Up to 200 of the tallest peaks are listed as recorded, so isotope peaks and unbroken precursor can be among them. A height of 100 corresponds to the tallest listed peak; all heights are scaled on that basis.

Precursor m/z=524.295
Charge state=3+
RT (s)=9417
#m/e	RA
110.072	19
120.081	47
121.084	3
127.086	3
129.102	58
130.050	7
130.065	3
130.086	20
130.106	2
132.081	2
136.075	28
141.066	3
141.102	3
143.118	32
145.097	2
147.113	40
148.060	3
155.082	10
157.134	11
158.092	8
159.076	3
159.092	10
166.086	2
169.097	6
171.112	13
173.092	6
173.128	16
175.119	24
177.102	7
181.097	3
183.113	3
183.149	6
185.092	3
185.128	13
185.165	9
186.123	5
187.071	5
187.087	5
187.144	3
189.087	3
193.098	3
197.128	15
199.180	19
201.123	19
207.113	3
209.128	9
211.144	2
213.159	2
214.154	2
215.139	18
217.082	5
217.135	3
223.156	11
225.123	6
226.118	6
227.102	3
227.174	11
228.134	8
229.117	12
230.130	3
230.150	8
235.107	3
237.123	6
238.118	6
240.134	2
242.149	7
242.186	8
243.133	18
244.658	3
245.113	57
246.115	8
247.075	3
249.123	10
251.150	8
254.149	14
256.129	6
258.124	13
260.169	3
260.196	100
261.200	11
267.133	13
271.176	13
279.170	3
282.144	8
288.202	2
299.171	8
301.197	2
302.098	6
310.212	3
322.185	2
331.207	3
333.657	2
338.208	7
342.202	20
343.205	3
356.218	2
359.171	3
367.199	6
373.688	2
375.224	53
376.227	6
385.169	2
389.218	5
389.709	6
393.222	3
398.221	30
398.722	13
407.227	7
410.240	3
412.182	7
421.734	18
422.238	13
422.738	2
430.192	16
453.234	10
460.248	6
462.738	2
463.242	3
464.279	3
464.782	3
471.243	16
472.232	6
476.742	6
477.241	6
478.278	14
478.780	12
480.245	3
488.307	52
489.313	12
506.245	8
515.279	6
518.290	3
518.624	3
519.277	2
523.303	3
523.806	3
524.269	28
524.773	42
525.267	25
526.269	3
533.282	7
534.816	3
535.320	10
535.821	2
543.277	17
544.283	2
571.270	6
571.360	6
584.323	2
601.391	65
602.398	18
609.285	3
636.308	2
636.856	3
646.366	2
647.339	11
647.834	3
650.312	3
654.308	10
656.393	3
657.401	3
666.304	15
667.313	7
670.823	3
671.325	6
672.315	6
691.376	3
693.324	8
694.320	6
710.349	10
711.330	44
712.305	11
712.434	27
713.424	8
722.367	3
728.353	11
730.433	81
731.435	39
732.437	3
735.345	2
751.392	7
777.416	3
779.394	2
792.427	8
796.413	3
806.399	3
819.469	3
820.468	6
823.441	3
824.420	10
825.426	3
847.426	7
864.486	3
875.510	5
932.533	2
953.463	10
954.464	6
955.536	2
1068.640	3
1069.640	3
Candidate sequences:
#1 QIK[Carbamidomethyl]DEGIELIDLK 35%
#2 QIKDE[Carbamidomethyl]GIELIDLK 15%
#3 QIKD[Carbamidomethyl]EGIELIDLK 10%
#4 [Carbamidomethyl]-QIKDEGIELIDLK 5%
Too few site-determining ions to place the modification firmly.
Ion assignments (top candidate): 260.20 is y2, 730.43 is y6, 601.39 is y5, 129.10 is y1-H2O, 375.22 is y3, 488.31 is y4, 711.33 is b6-NH3, 147.11 is y1, 731.44 is y6+i, 130.09 is y1-NH3, 342.20 is int(LID), 602.40 is y5+i, 543.28 is int(IK[Carbamidomethyl]DE), 471.24 is int(ELID), 430.19 is int(K[Carbamidomethyl]DE), 489.31 is y4+i, 261.20 is y2+i, 728.35 is b6, 647.34 is b11-H2O²⁺, 824.42 is b7-NH3, 710.35 is b6-H2O, 654.31 is b5-NH3, 953.46 is b8-NH3, 242.19 is y2-H2O, 533.28 is b9-H2O²⁺, 242.15 is b2, 412.18 is int(K[Carbamidomethyl]DE-H2O), 338.21 is int(IEL-H2O), 476.74 is b8-H2O²⁺, 225.12 is b2-NH3, 376.23 is y3+i, 954.46 is b8-NH3+i, 477.24 is b8-H2O²⁺+i, 302.10 is int(DEG), 518.29 is p-H2O³⁺, 518.62 is p-H2O³⁺+i, 410.24 is b3-NH3, 825.43 is b7-NH3+i, 732.44 is y6+2i, 244.66 is y4²⁺, 343.21 is int(LID)+i, 356.22 is int(IEL), 214.15 is a2, 301.20 is y5²⁺, 544.28 is int(IK[Carbamidomethyl]DE)+i

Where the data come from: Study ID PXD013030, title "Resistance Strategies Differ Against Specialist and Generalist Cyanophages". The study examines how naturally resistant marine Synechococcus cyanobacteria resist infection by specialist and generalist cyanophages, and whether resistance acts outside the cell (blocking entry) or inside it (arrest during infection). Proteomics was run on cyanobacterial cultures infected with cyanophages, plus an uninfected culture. The sample: organism: Synechococcus; treatment: cyanophage infection. The proteins had been digested by trypsin. The fragmentation method was HCD, and the measurements were made on Q Exactive.